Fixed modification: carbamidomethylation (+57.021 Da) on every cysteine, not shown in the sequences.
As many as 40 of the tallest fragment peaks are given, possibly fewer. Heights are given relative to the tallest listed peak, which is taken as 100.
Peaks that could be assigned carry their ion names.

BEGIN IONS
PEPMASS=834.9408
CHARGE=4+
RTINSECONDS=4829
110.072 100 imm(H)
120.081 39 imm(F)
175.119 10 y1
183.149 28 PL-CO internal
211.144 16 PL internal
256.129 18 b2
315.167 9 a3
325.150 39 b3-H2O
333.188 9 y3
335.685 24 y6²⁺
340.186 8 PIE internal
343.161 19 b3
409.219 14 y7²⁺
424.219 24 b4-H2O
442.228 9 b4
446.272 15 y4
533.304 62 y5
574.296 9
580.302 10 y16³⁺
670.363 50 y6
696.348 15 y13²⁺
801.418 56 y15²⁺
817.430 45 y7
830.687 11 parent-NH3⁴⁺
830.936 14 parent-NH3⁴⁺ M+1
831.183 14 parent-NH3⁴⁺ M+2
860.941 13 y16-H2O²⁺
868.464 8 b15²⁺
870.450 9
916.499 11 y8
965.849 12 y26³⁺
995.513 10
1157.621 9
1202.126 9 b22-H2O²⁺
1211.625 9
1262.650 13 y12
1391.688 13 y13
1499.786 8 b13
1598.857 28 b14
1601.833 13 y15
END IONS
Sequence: [+27.9949]-LNSVQSSERPLFLVHPIEGSTTVFHSLASR
Confidence: high, 90%
Alternatives: nothing close
Formula: C148H234N42O46
Precursor error: +2.4 ppm
Backbone bonds with an ion: 15 of 29
Source protein: Fatty acid synthase (FASN, P49327)
Taxon: Homo sapiens
Observed mass: 3335.734 Da
Stretches of unproven order: L1-N2, Q5-L13, P16-I17, G19-T22, A28-S29

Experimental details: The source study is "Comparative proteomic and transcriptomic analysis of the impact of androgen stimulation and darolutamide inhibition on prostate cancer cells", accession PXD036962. The biological material was derived from Homo sapiens. Recorded for this sample: strain: VCaP; material: prostate cancer cell line. Proteolytic enzyme: trypsin. These are HCD spectra acquired on Q Exactive Plus.